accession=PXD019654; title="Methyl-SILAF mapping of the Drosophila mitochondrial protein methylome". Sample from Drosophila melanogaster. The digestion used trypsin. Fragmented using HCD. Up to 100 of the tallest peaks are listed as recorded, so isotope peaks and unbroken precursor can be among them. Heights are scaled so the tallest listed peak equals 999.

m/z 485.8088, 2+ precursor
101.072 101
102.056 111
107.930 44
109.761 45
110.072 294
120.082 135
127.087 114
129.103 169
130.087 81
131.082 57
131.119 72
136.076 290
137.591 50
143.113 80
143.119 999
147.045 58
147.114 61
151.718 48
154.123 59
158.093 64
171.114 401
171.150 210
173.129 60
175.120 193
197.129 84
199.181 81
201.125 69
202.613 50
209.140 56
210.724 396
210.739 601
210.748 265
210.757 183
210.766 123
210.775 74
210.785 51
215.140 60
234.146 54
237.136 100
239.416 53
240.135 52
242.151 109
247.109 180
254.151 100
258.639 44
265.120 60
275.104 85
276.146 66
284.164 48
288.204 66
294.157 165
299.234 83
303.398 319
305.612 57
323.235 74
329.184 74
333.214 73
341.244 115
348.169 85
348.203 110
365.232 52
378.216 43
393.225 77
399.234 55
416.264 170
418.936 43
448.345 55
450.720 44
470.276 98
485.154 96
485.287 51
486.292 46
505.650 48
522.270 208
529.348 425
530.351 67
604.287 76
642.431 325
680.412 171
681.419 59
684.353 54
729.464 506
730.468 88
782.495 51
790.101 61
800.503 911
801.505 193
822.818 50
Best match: GIASLLQLR
Est. probability: 99%
Next best: none
Modifications: none | Theoretical neutral mass: 969.5971 Da | Bond coverage: 7 of 8 | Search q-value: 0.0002 | Order not fixed by the main ion series: G1-I2
Peak annotations: 175.12 [y1]; 288.20 [y2]; 416.26 [y3]; 529.35 [y4]; 642.43 [y5]; 729.46 [y6]; 365.23 [y6 2+]; 800.50 [y7]; 171.11 [b2]; 242.15 [b3]; 329.18 [b4]; 158.09 [y1-NH3]; 399.23 [y3-NH3]; 782.50 [y7-H2O]; 143.12 [a2]; 101.07 [immonium Q]; 530.35 [y4 M+1]; 730.47 [y6 M+1]; 801.51 [y7 M+1]